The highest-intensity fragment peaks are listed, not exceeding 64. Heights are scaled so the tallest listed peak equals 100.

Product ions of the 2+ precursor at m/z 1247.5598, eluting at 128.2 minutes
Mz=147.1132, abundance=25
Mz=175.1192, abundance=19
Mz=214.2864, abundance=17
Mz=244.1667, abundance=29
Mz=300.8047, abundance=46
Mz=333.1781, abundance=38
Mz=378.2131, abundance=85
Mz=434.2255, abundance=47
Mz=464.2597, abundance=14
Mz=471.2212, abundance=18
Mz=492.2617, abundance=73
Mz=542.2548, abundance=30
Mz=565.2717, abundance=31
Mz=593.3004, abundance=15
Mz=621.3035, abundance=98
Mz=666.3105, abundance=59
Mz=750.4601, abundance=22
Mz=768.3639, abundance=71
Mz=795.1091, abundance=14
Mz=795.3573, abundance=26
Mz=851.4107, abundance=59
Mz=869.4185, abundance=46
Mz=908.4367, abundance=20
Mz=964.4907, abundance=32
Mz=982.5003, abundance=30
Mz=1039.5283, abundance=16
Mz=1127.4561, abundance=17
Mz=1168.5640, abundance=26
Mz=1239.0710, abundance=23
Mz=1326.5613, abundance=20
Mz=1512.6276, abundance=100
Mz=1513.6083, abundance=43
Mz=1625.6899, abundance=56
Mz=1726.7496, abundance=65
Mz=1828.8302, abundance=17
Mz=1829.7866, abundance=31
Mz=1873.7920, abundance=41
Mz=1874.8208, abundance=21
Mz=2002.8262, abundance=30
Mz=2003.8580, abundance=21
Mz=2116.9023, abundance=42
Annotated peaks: 147.1132 -> y1 | 333.1781 -> y3 | 434.2255 -> y4 | 565.2717 -> y5 | 666.3105 -> y6 | 795.3573 -> y7 | 908.4367 -> y8 | 1326.5613 -> y11 | 1512.6276 -> y13 | 1625.6899 -> y14 | 1726.7496 -> y15 | 1873.7920 -> y16 | 2002.8262 -> y17 | 2116.9023 -> y18 | 378.2131 -> b3 | 492.2617 -> b4 | 621.3035 -> b5 | 768.3639 -> b6 | 869.4185 -> b7 | 982.5003 -> b8 | 1039.5283 -> b9 | 1168.5640 -> b10 | 1828.8302 -> b15 | 851.4107 -> b7-H2O | 964.4907 -> b8-H2O | 464.2597 -> a4
Proposed sequence: (+27.99)-VIHNEFTLGEEC(+57.02)ELETMTGEK
Posterior probability: 90%
Alternative assignments: none close
Modifications: formylation on the N-terminus and carbamidomethylation on C12
Calculated monoisotopic mass: 2493.1040 Da
Matched intensity: 76%
Bonds covered: 15 of 20
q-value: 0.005
From protein: Fatty acid-binding protein, liver (Fabp1, P02692)
Protein positions: 58-78
Protein's organism: Rattus norvegicus
Neutral mass: 2493.105 Da

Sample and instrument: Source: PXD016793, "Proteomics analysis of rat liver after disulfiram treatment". organism=Rattus norvegicus. Conditions of this sample: strain: Sprague-Dawley; material: liver; treatment: none (standard diet alone); dose: 0 mg/kg body weight; medium: standard diet; time: 12 weeks. The peptides come from proteins digested with trypsin. Setup: Q Exactive, HCD.